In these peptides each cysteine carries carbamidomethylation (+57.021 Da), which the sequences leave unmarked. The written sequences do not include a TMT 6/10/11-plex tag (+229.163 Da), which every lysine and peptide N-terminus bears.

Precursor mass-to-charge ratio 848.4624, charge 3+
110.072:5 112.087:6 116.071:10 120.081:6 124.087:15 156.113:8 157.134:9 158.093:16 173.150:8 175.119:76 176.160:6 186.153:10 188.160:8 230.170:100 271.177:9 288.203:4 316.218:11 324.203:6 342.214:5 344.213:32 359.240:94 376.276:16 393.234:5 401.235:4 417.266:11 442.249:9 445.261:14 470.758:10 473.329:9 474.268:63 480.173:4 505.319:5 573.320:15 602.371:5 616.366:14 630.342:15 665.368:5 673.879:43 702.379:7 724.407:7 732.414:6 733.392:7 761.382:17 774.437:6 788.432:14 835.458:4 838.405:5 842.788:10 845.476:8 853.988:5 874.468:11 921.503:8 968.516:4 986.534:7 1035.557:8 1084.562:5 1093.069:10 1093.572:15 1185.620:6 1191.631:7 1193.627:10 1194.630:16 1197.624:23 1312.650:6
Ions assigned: {"110.072": "imm H", "112.087": "imm R-17", "158.093": "y1-17", "175.119": "y1", "230.170": "whole tag", "271.177": "y2-17", "288.203": "y2", "316.218": "a1", "342.214": "y3-17", "344.213": "b1", "359.240": "y3", "417.266": "a2", "445.261": "b2", "474.268": "y4", "573.320": "b3", "616.366": "b7^2", "630.342": "b4", "665.368": "b8-17^2", "673.879": "b8^2", "702.379": "y6", "724.407": "b9^2", "733.392": "a5", "761.382": "b5", "788.432": "b10^2", "835.458": "y12^2", "838.405": "y7-17", "842.788": "prec-17^3", "874.468": "b6", "921.503": "b12^2", "968.516": "y8", "1035.557": "b14^2", "1084.562": "b15-17^2", "1093.069": "b15^2", "1093.572": "b15^2+i", "1197.624": "y10", "1312.650": "y11"}
Top hit: NTQGMLKDTQLH[Oxidation]LDDALR (prob. 0.99)
Precursor mass error: +2.9 ppm; Share of listed intensity explained: 76%; Backbone bonds with an ion: 15 of 17; From protein: Myosin-4 (Myh4, Q5SX39); Protein positions: 1649-1666; Organism: Mus musculus; Neutral mass: 2542.365 Da; Order not shown by the fragments: L11-H12, L13-D14

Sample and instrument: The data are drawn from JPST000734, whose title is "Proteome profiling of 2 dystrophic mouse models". The biological source of the sample is Mus musculus. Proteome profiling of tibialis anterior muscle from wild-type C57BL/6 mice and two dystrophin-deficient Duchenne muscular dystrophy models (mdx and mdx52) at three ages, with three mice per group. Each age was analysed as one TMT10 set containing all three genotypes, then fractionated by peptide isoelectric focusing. enzyme=trypsin. The peptide ions were fragmented by HCD; the mass spectrometer was Q Exactive.